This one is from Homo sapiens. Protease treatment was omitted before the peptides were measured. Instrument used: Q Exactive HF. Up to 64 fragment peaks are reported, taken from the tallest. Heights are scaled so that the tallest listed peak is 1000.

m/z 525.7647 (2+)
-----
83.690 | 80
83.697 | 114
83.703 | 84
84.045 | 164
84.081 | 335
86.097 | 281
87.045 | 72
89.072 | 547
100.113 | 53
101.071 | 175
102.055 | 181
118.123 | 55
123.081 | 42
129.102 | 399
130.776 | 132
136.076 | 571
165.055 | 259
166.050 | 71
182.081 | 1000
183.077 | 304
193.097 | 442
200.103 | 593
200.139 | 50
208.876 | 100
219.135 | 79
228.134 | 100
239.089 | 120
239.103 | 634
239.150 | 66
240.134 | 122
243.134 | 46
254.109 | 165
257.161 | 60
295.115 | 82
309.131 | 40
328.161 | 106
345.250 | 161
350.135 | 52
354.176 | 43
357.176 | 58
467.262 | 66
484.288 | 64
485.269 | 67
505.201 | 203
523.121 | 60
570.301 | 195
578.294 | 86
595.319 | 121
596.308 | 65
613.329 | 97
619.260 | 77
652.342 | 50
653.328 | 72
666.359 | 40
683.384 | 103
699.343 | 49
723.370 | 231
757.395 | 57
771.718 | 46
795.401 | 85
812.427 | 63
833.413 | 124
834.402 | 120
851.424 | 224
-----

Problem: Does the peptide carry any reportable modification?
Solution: No modifications to list.

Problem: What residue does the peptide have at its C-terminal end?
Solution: Y, tyrosine.

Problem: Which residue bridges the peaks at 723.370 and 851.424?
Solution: The gap is 128.054, which matches glutamine (Q), residue mass 128.059.

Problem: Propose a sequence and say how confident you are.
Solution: {"AQQKNLEGY": "99%"}

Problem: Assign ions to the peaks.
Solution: 84.045: imm E-H2O | 84.081: imm K-NH3 | 86.097: imm L/I | 101.071: imm Q | 102.055: imm E | 136.076: imm Y | 182.081: y1+ | 183.077: b2-NH3+ | 200.103: b2+ | 200.139: internal-NL-CO | 228.134: internal-NL | 239.103: y2+ | 243.134: internal-LE | 257.161: internal-QK | 328.161: b3+ | 350.135: y3-H2O+ | 357.176: internal-NLE | 484.288: internal-QKNL | 485.269: internal-KNLE | 570.301: b5+ | 666.359: b6-NH3+ | 683.384: b6+ | 723.370: y6+ | 795.401: b7-NH3+ | 812.427: b7+ | 833.413: y7-H2O+ | 834.402: y7-NH3+ | 851.424: y7+

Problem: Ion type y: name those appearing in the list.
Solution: y1, y2, y6 and y7.

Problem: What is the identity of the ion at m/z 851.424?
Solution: m/z 851.424 is labelled y7+, which refers to the last 7 residues (QKNLEGY), charge 1+.